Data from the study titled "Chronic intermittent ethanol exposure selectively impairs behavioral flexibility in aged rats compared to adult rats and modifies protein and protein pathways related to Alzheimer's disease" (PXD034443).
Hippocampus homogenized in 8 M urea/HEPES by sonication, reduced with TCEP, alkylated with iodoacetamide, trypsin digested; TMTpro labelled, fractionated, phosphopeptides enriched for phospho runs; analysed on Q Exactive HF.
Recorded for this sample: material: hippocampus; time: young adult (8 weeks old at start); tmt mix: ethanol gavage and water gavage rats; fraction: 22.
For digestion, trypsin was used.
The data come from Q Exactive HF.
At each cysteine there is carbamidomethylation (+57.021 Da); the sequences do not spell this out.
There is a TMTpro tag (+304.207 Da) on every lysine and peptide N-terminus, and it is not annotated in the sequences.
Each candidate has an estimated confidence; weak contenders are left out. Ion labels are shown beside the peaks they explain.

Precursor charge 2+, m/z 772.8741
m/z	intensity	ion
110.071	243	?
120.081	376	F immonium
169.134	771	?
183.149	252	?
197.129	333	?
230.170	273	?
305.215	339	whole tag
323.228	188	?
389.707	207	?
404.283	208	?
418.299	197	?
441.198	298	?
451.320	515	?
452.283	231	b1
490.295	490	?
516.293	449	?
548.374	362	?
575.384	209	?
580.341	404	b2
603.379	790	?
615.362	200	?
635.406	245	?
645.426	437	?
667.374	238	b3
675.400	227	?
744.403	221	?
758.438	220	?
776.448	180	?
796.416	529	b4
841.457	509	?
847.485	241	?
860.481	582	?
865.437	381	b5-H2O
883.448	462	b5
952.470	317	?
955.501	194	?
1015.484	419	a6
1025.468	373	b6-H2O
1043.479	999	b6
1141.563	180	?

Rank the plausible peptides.
FQSESCPVVGM [99%]

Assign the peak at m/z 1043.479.
Peak m/z 1043.479 -> b6: the first 6 residues (FQSESC), charge 1+.

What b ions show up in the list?
b1, b2, b3, b4, b5 and b6.

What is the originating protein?
Kinesin-like protein KIF1A (Kif1a, F1M4A4), residues 930 to 940.

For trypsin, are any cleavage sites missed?
No.